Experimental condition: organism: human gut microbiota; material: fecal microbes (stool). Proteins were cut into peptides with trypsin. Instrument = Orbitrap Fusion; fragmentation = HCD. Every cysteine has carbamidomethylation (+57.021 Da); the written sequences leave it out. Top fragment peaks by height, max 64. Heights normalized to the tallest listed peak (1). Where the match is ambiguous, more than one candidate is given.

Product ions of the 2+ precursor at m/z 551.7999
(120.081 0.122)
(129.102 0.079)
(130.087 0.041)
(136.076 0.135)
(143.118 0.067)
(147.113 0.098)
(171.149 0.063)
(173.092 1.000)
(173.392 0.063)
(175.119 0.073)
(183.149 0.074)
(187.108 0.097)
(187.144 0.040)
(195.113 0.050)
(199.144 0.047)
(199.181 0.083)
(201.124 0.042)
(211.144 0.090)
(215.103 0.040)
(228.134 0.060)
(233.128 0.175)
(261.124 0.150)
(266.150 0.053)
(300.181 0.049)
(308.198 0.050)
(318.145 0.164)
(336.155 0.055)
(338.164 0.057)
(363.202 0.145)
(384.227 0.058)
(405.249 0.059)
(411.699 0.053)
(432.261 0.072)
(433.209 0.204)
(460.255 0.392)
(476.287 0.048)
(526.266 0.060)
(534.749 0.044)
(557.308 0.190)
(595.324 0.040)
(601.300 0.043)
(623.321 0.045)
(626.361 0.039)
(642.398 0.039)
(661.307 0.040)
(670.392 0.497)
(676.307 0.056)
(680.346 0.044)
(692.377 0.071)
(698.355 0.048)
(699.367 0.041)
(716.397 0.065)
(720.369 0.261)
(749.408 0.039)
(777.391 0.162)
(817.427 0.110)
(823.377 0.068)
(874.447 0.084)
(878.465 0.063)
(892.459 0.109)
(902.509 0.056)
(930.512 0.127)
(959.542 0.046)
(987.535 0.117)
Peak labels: imm(Y) = 136.076, y(2) = 173.092, a(2) = 183.149, b(2) = 211.144, internal PPA = 266.150, b(3) = 308.198, y(3)-H2O = 318.145, y(3) = 336.155, internal PPPA = 363.202, b(4) = 405.249, y(4) = 433.209, internal PPPPA = 460.255, internal PPAPY = 526.266, internal PPPPPA = 557.308, y(6) = 601.300, internal PPPAPY = 623.321, a(7) = 642.398, b(7) = 670.392, y(7) = 698.355, y(9) = 892.459, a(9) = 902.509, b(9) = 930.512, a(10) = 959.542, b(10) = 987.535
Interpretation: IPPPPPAPYGP, 0.99
Chemical formula: C55H79N11O13 | Theoretical neutral mass: 1101.5859 Da | Bonds covered: 8 of 10 | Cleavage: one end was not made by the enzyme